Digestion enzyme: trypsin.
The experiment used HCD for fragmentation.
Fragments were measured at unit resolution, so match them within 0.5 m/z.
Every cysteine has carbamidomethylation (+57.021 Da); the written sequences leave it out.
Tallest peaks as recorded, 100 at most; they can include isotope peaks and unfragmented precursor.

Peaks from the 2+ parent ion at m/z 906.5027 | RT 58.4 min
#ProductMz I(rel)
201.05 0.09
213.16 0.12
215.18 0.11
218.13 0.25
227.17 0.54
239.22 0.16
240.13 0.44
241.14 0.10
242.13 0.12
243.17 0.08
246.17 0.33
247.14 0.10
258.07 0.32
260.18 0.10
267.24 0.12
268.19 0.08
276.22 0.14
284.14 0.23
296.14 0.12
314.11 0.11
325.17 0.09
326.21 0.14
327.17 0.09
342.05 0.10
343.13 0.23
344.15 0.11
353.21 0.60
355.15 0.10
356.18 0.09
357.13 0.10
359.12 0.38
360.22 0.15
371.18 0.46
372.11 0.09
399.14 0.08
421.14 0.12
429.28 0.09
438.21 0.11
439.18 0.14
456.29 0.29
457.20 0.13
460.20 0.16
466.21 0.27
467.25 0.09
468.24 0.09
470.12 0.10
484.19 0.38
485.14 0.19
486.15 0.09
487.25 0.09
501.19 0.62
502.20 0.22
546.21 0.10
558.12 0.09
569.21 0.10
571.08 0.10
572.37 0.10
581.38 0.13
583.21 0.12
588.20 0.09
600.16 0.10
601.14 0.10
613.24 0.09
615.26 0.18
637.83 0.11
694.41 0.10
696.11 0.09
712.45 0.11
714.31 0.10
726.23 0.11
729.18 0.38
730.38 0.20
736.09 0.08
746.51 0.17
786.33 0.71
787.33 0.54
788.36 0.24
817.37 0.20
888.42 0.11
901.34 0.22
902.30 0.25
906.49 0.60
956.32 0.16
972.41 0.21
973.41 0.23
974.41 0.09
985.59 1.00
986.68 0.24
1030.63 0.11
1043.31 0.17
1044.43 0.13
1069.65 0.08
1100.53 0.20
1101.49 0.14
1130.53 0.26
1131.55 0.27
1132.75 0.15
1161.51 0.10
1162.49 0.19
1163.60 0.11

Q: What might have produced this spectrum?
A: LLGSILDDPAAMNQLIK (confidence 0.99)

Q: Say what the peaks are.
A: 227.17 is b2, 242.13 is y2-18, 260.18 is y2, 284.14 is b3, 343.13 is a4, 353.21 is b4-18, 371.18 is b4, 372.11 is b4 13C, 456.29 is a5, 466.21 is b5-18, 467.25 is b5-18 13C, 484.19 is b5, 501.19 is y4, 502.20 is y4 13C, 615.26 is y5, 694.41 is b7-18, 712.45 is b7, 746.51 is y6, 817.37 is y7, 888.42 is y8, 985.59 is y9, 986.68 is y9 13C, 1100.53 is y10, 1101.49 is y10 13C